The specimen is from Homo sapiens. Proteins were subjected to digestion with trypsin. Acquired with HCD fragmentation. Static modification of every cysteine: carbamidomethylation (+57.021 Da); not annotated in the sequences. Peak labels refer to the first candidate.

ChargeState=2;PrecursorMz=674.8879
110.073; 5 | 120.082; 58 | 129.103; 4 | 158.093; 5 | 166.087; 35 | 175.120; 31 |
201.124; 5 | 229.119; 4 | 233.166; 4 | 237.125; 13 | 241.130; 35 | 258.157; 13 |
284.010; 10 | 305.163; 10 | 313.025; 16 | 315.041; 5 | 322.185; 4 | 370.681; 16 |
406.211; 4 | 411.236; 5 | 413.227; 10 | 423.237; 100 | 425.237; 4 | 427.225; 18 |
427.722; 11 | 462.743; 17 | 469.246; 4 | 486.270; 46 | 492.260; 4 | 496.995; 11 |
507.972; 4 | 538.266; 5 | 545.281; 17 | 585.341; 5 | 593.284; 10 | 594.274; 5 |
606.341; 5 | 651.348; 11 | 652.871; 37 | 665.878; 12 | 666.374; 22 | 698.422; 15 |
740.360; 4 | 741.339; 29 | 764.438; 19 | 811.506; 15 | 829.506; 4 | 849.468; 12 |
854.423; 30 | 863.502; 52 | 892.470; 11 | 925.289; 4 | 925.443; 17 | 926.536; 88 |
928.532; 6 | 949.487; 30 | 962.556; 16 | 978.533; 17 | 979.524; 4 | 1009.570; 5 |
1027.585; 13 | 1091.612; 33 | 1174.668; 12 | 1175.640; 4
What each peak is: y3 423.237, b8 926.536, imm(F) 120.082, y7 863.502, b4 486.270, b2-NH3 241.130, y9 1091.612, y1 175.120, prec-NH3++ 666.374, y6 764.438, y8 978.533, b6 698.422, b7 811.506, b9 1027.585, b2 258.157, b10 1174.668, prec-H2O++ 665.878, y5 651.348, y2-NH3 305.163, b5 585.341, y1-NH3 158.093, y4 538.266, internal ID-CO 201.124, b9-H2O 1009.570, b4-NH3 469.246, internal ID 229.119, y3-NH3 406.211, y2 322.185
Plausible peptides: {"TRIDVLLDTFR": 0.99}
Modifications: none | Calculated mass: 1347.7510 Da | Precursor neutral mass: 1347.761 Da